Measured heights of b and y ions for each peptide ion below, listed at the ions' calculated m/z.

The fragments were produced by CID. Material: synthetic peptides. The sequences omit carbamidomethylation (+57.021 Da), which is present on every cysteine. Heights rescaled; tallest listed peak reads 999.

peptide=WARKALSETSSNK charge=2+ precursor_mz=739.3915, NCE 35
258.124	62	b2+
261.156	62	y2+
348.188	94	y3+
414.225	250	b3+
435.220	156	y4+
536.267	343	y5+
542.320	94	b4+
565.801	62	b10++
609.317	62	b11++
610.833	156	y11++
613.357	125	b5+
646.352	94	y12++
665.310	187	y6+
666.339	999	b12++
726.441	250	b6+
752.342	94	y7+
813.473	125	b7+
865.426	219	y8+
936.463	94	y9+
942.516	593	b8+
1043.563	156	b9+
1064.558	156	y10+
1130.595	125	b10+
1217.627	94	b11+
1331.670	94	b12+

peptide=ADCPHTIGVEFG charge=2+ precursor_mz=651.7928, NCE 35
223.108	200	y2+
347.102	70	b3+
352.150	150	y3+
430.219	10	y8++
451.219	10	y4+
476.221	60	b9++
508.240	70	y5+
540.743	320	b10++
558.761	270	y10++
581.214	40	b5+
614.277	999	b11++
616.274	30	y11++
621.324	60	y6+
682.261	40	b6+
722.372	30	y7+
795.345	230	b7+
852.367	50	b8+
859.431	30	y8+
951.435	849	b9+
956.484	180	y9+
1080.478	779	b10+
1116.514	20	y10+

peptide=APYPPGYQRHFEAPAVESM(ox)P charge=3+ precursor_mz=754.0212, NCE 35
332.160	23	b3+
350.138	11	y3+
578.249	11	y5+
657.823	23	b11++
693.827	23	y12++
722.344	68	b12++
746.339	11	y7+
806.389	34	b14++
841.907	45	b15++
891.442	193	b16++
916.425	91	y16++
955.963	340	b17++
964.952	170	y17++
999.479	159	b18++
1046.483	216	y18++
1072.997	999	b19++

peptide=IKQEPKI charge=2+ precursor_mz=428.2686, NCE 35
132.102	30	y1+
242.186	280	b2+
243.650	40	y4++
260.197	40	y2+
307.679	10	y5++
357.250	589	y3+
362.721	569	b6++
370.245	130	b3+
371.727	999	y6++
486.292	70	y4+
499.287	280	b4+
596.340	170	b5+
614.351	679	y5+
724.435	120	b6+
742.446	170	y6+

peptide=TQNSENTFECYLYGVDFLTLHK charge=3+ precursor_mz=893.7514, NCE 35
379.732	10	y6++
431.188	10	b4+
486.779	20	y8++
498.303	30	y4+
515.290	20	y9++
560.231	20	b5+
596.822	40	y10++
611.388	10	y5+
653.364	20	y11++
674.274	10	b6+
734.895	20	y12++
758.456	80	y6+
775.322	20	b7+
814.911	40	y13++
873.483	80	y7+
879.432	50	y14++
922.390	10	b8+
952.966	80	y15++
972.551	20	y8+
1003.490	90	y16++
1029.573	100	y9+
1051.433	40	b9+
1060.511	200	y17++
1125.033	190	y18++
1168.549	200	y19++
1192.636	80	y10+
1211.463	20	b10+
1225.570	999	y20++
1267.071	20	b21++
1289.600	10	y21++
1305.720	10	y11+
1374.527	20	b11+
1487.611	20	b12+

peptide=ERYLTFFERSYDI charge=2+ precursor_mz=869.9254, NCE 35
497.224	10	y4+
589.280	20	y9++
621.817	30	b9++
653.325	60	y5+
663.346	20	b5+
665.333	20	b10++
746.865	40	b11++
782.368	30	y6+
804.378	999	b12++
805.404	380	y12++
810.414	10	b6+
929.436	30	y7+
957.483	30	b7+
1076.505	20	y8+
1086.526	70	b8+
1177.552	40	y9+
1290.636	20	y10+
1453.700	40	y11+

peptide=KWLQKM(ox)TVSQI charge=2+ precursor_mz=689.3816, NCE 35
260.160	115	y2+
315.182	230	b2+
342.713	115	b5++
347.193	307	y3+
411.723	384	y7++
416.231	38	b6++
428.266	384	b3+
446.261	115	y4+
466.755	77	b7++
475.752	77	y8++
516.289	77	b8++
532.294	38	y9++
547.309	192	y5+
556.324	269	b4+
559.805	307	b9++
623.834	807	b10++
625.334	768	y10++
822.439	269	y7+
831.455	115	b6+
932.502	192	b7+
950.498	269	y8+
1031.571	999	b8+
1063.582	423	y9+
1118.603	346	b9+
1249.661	307	y10+